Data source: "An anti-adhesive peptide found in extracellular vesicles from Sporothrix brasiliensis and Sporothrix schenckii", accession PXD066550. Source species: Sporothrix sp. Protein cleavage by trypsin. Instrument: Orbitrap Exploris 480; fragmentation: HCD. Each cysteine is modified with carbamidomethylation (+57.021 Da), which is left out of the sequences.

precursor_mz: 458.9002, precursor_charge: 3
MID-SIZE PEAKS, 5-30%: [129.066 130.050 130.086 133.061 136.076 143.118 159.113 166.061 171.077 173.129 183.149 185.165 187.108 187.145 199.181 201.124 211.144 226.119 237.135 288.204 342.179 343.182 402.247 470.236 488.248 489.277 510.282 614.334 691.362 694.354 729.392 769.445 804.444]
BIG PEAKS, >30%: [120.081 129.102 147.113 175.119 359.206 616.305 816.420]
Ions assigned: 175.119 is y1; 402.247 is y4; 489.277 is y5; 129.066 is b2; 510.282 is b5; 120.081 is F immonium
Sequences that fit:
- AGRPQFDNSGVAR: high
Modified residues: none
Calculated mass: 1373.6800 Da
Intensity explained: 15%
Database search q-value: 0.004
Measured neutral mass: 1373.679 Da
Order not fixed by the main ion series: A1-G2, R3-Q5, F6-N8, G10-A12